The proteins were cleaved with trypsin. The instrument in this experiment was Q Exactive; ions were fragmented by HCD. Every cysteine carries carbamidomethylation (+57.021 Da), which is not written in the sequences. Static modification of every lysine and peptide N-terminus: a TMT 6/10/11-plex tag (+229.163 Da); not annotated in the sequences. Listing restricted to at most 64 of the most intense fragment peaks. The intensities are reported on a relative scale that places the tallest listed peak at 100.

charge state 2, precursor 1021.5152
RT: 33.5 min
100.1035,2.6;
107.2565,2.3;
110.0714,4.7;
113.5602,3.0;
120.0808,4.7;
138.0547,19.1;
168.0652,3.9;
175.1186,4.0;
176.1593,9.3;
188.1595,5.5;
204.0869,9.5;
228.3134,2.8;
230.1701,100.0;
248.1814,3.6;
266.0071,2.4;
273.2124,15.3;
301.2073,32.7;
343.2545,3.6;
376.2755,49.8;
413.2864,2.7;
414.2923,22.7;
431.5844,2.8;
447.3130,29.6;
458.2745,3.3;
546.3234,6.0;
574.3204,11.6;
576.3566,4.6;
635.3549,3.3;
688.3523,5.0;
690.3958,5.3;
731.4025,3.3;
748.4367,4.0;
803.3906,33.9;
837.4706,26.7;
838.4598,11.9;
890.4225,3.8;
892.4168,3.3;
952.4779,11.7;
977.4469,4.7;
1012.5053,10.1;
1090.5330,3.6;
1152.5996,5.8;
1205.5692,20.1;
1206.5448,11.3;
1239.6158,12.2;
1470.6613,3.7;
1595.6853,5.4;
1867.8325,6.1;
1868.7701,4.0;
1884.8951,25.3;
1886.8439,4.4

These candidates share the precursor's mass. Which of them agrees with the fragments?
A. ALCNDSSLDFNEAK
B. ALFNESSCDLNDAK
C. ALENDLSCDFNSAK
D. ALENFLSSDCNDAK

ALCNDSSLDFNEAK (A). Matched ions (b and y): 16 for A, 4 for B, 4 for C and 4 for D.

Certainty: 99%
Fragment matches:
ion	m/z
y1	376.2755
y2	447.3130
y3	576.3566
y4	690.3958
y5	837.4706
y6	952.4779
y8	1152.5996
b1	301.2073
b2	414.2923
b3	574.3204
b4	688.3523
b5	803.3906
b6	890.4225
b7	977.4469
b8	1090.5330
b9	1205.5692
a1	273.2124
a3	546.3234
prec-H2O++	1012.5053
F immonium	120.0808
tag ion	230.1701